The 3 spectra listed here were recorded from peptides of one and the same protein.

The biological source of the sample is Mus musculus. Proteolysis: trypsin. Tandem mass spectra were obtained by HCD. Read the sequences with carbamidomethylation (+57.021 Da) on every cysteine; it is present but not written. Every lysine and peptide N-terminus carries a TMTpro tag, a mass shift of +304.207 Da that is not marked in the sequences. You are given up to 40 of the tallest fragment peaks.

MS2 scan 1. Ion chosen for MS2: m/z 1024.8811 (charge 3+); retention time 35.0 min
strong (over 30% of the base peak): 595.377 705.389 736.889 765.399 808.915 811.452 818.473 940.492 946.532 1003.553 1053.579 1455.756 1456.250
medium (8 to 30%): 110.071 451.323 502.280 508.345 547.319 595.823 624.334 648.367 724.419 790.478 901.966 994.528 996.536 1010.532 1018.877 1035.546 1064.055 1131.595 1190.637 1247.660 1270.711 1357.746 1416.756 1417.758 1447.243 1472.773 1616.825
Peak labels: H immonium 110.071, y1 451.323, y2 508.345, b3 547.319, y3 595.377, y8^2 595.823, y9^2 624.334, b4 648.367, b5 705.389, y4 724.419, y11^2 736.889, y12^2 765.399, a6 790.478, y13^2 808.915, y5 811.452, b6 818.473, y15^2 901.966, y6 940.492, b7 946.532, b8 1003.553, b19^2 1010.532, precursor-H2O^3 1018.877, y18^2 1035.546, y7 1053.579, y19^2 1064.055, b21^2 1131.595, y8 1190.637, y9 1247.660, b11 1270.711, b12 1357.746, y11-NH3 1455.756, y11 1472.773, y13 1616.825
Peptide: GGQTGLQGPGLSVSGPQGHLESESGK 0.99

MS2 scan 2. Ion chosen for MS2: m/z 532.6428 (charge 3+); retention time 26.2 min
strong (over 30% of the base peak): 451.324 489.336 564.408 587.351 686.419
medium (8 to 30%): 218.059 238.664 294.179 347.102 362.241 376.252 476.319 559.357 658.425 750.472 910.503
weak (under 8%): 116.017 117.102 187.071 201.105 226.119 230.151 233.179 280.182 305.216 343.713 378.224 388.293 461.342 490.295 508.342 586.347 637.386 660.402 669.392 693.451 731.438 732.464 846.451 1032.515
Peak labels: int. GE 187.071, int. CG 218.059, int. PQ 226.119, whole tag 305.216, int. CGE 347.102, b1 362.241, y1 451.324, a3 559.357, y2 564.408, b3 587.351, a4 658.425, b4-NH3 669.392, b4 686.419, y3 693.451, y4-H2O 732.464, y4 750.472, b5 846.451, y5 910.503, b7 1032.515
Peptide: GPQVCGELK 0.99

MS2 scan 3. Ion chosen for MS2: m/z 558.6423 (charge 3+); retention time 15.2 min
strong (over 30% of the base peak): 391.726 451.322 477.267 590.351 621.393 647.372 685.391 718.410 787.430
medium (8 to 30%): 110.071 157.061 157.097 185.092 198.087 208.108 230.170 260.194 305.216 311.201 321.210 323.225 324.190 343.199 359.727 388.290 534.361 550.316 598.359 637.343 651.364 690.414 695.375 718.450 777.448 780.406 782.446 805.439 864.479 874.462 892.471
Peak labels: int. SP-CO 157.097, int. SP 185.092, whole tag 305.216, y3-CH4SO^2 311.201, y3^2 343.199, y4-CH4SO^2 359.727, y4^2 391.726, y1 451.322, b2 477.267, y2-CH4SO 534.361, b3 590.351, y2 598.359, y3-CH4SO 621.393, b4 647.372, y3 685.391, a5 690.414, b5 718.410, y4-CH4SO 718.450, a6 777.448, y4 782.446, b6-H2O 787.430, b6 805.439, a7 864.479, b7-H2O 874.462, b7 892.471
Peptide: GDLGASSPSM[+15.9949]K 0.90

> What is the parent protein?
AHNAK nucleoprotein (Ahnak, E9Q616).